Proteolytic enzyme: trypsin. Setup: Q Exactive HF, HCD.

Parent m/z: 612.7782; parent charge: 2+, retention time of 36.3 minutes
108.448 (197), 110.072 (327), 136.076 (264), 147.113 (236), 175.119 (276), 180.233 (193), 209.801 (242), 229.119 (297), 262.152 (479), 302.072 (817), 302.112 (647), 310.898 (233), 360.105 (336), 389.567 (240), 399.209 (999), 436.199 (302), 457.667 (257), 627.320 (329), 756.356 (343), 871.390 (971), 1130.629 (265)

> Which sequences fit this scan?
(pyro)-QEIDEDLHSR
Certainty: confident
Other contenders: n/a

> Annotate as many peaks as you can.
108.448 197 ?
110.072 327 imm. H
136.076 264 ?
147.113 236 ?
175.119 276 y1
180.233 193 ?
209.801 242 ?
229.119 297 int(ID)
262.152 479 y2
302.072 817 ?
302.112 647 ?
310.898 233 ?
360.105 336 int(DED)
389.567 240 ?
399.209 999 y3
436.199 302 y7^2
457.667 257 ?
627.320 329 y5
756.356 343 y6
871.390 971 y7
1130.629 265 ?

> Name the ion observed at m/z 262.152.
The signal at m/z 262.152 corresponds to y2, namely the last 2 residues (SR), charge 1+.